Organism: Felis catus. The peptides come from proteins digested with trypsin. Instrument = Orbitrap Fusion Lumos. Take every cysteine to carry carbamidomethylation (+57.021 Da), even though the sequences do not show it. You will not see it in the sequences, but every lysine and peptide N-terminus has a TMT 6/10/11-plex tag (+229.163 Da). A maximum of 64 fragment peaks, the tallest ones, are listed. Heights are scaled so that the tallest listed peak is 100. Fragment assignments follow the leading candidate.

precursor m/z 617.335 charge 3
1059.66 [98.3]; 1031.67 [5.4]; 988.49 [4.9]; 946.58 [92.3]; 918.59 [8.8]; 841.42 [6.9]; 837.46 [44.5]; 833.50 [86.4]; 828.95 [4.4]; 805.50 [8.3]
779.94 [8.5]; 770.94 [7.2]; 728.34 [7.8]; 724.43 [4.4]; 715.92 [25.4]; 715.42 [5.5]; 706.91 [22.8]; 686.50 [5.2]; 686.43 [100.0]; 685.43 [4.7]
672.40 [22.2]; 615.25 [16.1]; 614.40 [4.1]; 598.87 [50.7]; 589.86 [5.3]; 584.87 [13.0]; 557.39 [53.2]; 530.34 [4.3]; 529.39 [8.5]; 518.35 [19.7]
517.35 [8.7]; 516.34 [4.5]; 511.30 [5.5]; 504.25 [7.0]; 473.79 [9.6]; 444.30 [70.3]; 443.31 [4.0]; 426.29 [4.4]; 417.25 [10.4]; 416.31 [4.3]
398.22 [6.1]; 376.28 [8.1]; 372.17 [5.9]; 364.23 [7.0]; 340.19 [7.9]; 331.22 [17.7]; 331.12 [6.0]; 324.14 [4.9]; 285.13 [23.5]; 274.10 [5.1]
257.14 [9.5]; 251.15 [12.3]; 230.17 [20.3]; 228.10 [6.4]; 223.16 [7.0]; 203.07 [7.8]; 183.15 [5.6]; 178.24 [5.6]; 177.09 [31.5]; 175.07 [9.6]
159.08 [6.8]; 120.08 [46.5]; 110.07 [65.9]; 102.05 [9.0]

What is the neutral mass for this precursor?
Take the m/z, subtract 1.00728, multiply what remains by 3, and you get 1848.983 Da.

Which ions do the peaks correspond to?
102.05: immonium E; 110.07: immonium H; 120.08: immonium F; 159.08: y2-H2O; 175.07: int. DS-CO; 177.09: y2; 203.07: int. DS; 223.16: int. LH-CO; 230.17: cleaved tag; 251.15: int. LH; 257.14: int. HF-CO; 274.10: y3-H2O; 285.13: int. HF; 331.12: int. SQD; 331.22: b1; 364.23: int. LLH; 372.17: int. HFS; 398.22: int. LHF; 416.31: a2; 426.29: b2-H2O; 444.30: b2; 511.30: int. FLLH; 529.39: a3; 557.39: b3; 589.86: b8-H2O^2+; 598.87: b8^2+; 672.40: b9^2+; 686.43: b4; 706.91: b10-H2O^2+; 715.92: b10^2+; 770.94: b11-H2O^2+; 779.94: b11^2+; 805.50: a5; 828.95: b12-NH3^2+; 833.50: b5; 837.46: b12^2+; 918.59: a6; 946.58: b6; 1031.67: a7; 1059.66: b7

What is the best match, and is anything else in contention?
TLIEFLLHFSQDSA
Match probability: 99%

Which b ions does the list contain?
b1, b2, b3, b4, b5, b6, b7, b8, b9, b10, b11 and b12.